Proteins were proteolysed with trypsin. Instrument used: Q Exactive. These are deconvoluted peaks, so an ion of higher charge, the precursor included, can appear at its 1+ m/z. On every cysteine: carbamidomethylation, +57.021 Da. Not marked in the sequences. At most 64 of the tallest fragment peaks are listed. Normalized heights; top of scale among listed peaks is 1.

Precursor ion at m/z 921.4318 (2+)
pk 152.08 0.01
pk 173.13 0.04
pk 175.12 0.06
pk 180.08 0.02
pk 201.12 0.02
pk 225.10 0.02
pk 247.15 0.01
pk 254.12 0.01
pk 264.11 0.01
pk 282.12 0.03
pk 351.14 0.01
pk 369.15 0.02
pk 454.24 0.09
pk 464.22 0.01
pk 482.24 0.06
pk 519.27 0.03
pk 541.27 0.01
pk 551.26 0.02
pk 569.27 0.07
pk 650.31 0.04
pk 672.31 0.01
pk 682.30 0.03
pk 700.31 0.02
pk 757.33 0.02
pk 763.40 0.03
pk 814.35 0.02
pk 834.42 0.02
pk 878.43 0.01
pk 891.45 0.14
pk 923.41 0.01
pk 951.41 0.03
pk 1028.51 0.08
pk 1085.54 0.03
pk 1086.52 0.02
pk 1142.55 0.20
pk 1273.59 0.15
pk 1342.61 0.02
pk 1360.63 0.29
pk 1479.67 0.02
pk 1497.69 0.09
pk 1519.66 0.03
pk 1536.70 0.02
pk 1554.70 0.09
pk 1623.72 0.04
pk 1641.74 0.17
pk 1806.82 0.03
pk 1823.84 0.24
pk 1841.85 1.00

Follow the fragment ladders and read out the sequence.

The precursor m/z of 921.4318 at charge 2+ translates to a neutral mass of 1840.849 Da.

Take water plus a proton (19.018) as the start and read the y series from the C-terminus:
y1 175.12: +156.10 = R
y(n) 519.27: +344.15 = residues left unassigned
y(n) 650.31: +131.04 = M
y(n) 763.40: +113.09 = L/I
y(n) 891.45: +128.05 = a mass that would fit Q, or A + G
y(n) 1028.51: +137.06 = H
y(n) 1085.54: +57.03 = G
y(n) 1142.55: +57.01 = G
y(n) 1273.59: +131.04 = M
y(n) 1360.63: +87.04 = S
y(n) 1497.69: +137.06 = H
y(n) 1554.70: +57.01 = G
y(n) 1641.74: +87.04 = S
End of the y ladder to MH+: 200.12 = a mass that would fit L/I + S, or T + V

b series, N-terminal residue first, counted from a proton (1.007):
b2 201.12: +200.11 = a mass that would fit L/I + S, or T + V
b(n) 482.24: +281.12 = residues left unassigned
b(n) 569.27: +87.03 = S
b(n) 700.31: +131.04 = M
b(n) 757.33: +57.02 = G
b(n) 814.35: +57.02 = G
b(n) 951.41: +137.06 = H

The steps fix <200.11>SGHSMGGH<128.05>LM<344.15>R, where a mass stands for residues that they leave open. Any L could be I.

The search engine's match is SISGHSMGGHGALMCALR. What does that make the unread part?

200.11 Da is SI, whose residues add up to 200.116.
128.05 Da is GA, whose residues add up to 128.059.
344.15 Da is C(cam)AL, whose residues add up to 344.152.
Whole peptide: calculated 1840.849 Da, measured 1840.849.

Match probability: 99%
Fragment assignments: precursor (1841.85); y13 (1360.63); y11 (1142.55); y16 (1641.74); y12 (1273.59); y8 (891.45); y14 (1497.69); y15 (1554.70); a5 (454.24); y9 (1028.51); b6 (569.27); b5 (482.24); y1 (175.12); y5 (650.31); y16-H2O (1623.72); a2 (173.13); y4 (519.27); y10 (1085.54); b7-H2O (682.30); y6 (763.40); int SGH (282.12); b10 (951.41); b9 (814.35); b6-H2O (551.26); int SGHS (369.15); b7 (700.31); y14-H2O (1479.67); int HS (225.10); y13-H2O (1342.61); b2 (201.12); y15-H2O (1536.70); b8 (757.33); a6 (541.27); b5-H2O (464.22); int SGH-H2O (264.11); a10 (923.41); y13-NH3²⁺ (672.31)